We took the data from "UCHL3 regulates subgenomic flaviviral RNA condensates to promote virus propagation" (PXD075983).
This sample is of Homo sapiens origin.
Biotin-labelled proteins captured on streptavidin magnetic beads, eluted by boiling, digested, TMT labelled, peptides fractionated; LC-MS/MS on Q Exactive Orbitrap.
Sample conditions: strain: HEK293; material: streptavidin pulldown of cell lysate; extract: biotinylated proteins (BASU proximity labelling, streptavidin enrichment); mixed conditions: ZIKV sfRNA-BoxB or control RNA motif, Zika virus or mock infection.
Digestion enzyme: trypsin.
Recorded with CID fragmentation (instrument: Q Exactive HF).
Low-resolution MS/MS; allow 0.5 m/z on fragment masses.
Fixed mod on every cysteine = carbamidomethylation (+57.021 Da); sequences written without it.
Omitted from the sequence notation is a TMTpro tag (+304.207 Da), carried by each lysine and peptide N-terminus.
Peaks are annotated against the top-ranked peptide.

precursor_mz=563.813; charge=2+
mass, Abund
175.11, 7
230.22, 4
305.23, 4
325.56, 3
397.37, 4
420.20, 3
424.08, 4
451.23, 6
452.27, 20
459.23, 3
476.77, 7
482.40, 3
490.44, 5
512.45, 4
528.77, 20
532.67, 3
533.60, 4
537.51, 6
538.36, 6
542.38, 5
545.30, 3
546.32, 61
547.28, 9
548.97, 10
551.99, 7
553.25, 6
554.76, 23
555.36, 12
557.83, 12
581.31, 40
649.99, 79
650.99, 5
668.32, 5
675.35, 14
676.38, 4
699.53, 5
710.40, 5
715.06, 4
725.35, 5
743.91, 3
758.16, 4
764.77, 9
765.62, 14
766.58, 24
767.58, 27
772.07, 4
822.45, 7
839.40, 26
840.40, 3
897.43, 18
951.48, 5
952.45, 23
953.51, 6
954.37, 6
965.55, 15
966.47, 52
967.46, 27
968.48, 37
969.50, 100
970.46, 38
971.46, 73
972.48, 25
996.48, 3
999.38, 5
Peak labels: 175.11 = y1, 230.22 = y4²⁺, 452.27 = b1, 459.23 = y4, 546.32 = y5, 547.28 = y5 iso1, 553.25 = a2, 554.76 = p-H2O²⁺, 581.31 = b2, 668.32 = b3, 675.35 = y6, 676.38 = y6 iso1, 725.35 = b4, 822.45 = b5-NH3, 839.40 = b5, 840.40 = b5 iso1, 952.45 = b6, 953.51 = b6 iso1
Sequence: FESGNLR
Probability correct: 99%
Modified residues: only the fixed ones
Molecular formula: C43[13C]7H80N12[15N]2O15
Backbone bonds with an ion: 6 of 6
Observed mass: 1125.611 Da